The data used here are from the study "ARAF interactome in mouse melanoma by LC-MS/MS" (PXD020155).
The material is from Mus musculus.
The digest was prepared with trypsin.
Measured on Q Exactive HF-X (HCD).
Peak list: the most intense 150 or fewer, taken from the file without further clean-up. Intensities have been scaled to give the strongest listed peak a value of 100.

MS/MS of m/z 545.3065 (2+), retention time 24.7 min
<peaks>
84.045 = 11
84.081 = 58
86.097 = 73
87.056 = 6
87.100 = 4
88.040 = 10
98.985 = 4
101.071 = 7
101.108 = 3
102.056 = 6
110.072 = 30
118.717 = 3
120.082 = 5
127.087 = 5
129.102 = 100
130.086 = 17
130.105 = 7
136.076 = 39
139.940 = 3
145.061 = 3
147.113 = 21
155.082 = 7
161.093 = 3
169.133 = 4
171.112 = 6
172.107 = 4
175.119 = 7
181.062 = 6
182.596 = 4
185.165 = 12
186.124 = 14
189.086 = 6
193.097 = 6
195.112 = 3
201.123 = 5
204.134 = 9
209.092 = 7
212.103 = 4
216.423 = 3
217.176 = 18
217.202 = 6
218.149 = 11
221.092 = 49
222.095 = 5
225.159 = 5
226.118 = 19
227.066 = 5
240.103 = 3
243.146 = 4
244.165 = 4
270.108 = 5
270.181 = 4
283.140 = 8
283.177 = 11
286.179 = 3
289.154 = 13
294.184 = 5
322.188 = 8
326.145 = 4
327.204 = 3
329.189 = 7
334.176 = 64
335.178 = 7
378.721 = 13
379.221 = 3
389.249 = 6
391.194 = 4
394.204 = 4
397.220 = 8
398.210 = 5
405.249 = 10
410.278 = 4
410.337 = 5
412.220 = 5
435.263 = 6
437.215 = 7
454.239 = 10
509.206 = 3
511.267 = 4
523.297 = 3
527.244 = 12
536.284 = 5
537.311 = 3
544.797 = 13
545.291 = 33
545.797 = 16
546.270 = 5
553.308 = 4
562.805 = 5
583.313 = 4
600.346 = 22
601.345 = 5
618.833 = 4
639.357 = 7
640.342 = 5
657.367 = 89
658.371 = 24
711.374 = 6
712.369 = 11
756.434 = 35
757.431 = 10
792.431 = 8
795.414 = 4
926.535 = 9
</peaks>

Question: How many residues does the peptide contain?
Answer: 11 residues.

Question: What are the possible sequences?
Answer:
#1 YGLVGPNGKGK (99%)

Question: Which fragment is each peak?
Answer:
147.113	y(1)
204.134	y(2)
389.249	y(4)
600.346	y(6)
657.367	y(7)
329.189	y(7)++
756.434	y(8)
378.721	y(8)++
435.263	y(9)++
926.535	y(10)
221.092	b(2)
334.176	b(3)
129.102	y(1)-H2O
130.086	y(1)-NH3
186.124	y(2)-H2O
640.342	y(7)-NH3
193.097	a(2)
127.087	GP-CO internal
155.082	GP internal
171.112	GL internal
212.103	PN internal
243.146	GKG internal
270.181	GLV internal
326.145	GPNG internal
327.204	GLVG internal
397.220	PNGK internal
454.239	PNGKG internal
84.081	imm(K-NH3)
86.097	imm(L/I)
87.056	imm(N)
101.108	imm(K)
136.076	imm(Y)
87.100	imm(L/I) isotope
130.105	y(1)-H2O isotope
222.095	b(2) isotope
335.178	b(3) isotope
379.221	y(8)++ isotope
601.345	y(6) isotope
658.371	y(7) isotope
757.431	y(8) isotope

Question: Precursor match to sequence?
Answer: Calculated m/z 545.3062 implies an error of +0.6 ppm.

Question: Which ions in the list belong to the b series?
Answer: b2 and b3.

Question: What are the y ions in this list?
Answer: y1, y2, y4, y6, y7, y8, y9 and y10.

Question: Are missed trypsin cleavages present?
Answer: The peptide has 1, after K9.